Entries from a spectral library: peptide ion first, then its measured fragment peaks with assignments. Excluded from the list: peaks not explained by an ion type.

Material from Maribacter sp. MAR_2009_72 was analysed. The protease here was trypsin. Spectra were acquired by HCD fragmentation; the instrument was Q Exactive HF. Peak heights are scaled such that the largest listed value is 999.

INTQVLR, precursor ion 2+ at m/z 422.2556
```
* 72.081: 97 imm(V)
* 74.060: 32 imm(T)
* 84.044: 57 imm(Q-NH3)
* 86.097: 999 imm(L/I)
* 87.055: 23 imm(N)
* 101.071: 34 imm(Q)
* 158.091: 19 y1-NH3
* 175.119: 91 y1
* 200.139: 40 a2
* 211.107: 79 b2-NH3
* 228.134: 131 b2
* 230.113: 30 int TQ
* 288.202: 52 y2
* 329.179: 29 b3
* 356.707: 43 y6-H2O²⁺
* 357.204: 56 y6-NH3²⁺
* 387.271: 126 y3
* 515.328: 60 y4
* 616.379: 212 y5
* 730.415: 74 y6
```
Confidence: 0.99